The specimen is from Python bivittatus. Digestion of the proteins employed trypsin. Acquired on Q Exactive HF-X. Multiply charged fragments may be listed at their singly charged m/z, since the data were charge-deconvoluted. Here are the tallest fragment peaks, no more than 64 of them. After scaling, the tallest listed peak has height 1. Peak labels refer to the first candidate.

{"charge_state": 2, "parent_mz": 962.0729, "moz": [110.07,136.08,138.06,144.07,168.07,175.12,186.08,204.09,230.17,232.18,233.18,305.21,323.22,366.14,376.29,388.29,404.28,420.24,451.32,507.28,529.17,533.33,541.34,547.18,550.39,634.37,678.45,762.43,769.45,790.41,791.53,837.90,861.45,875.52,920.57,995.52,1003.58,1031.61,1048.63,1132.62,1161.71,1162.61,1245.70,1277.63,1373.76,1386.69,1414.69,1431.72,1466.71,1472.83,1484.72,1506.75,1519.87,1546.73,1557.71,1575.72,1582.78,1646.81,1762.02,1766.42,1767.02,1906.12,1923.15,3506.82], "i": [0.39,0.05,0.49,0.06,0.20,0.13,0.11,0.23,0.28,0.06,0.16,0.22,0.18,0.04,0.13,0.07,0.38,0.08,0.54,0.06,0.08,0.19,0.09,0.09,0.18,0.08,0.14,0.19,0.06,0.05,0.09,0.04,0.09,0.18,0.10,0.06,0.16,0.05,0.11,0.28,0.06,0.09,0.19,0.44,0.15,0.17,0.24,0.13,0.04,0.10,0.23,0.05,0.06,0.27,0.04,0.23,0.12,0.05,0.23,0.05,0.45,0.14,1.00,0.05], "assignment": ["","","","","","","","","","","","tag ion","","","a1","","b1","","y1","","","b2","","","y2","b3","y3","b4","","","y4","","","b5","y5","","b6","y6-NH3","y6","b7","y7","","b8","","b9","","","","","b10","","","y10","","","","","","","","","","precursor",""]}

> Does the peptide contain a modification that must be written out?
Yes. To be listed: a TMTpro tag on the N-terminus and a TMTpro tag on K11.

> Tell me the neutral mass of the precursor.
Using (m/z − 1.00728) × 2, the mass is 1922.131 Da.

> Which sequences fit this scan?
[TMTpro]-VETQLQELQVK[TMTpro] - firm, 99%

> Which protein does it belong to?
Myosin-9 (MYH9, A0A9F2QYK1), residues 1250 to 1260.

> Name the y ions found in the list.
y1, y2, y3, y4, y5, y6, y7 and y10.

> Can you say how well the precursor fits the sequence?
The calculated value is m/z 962.0740, and the resulting error is -1.1 ppm.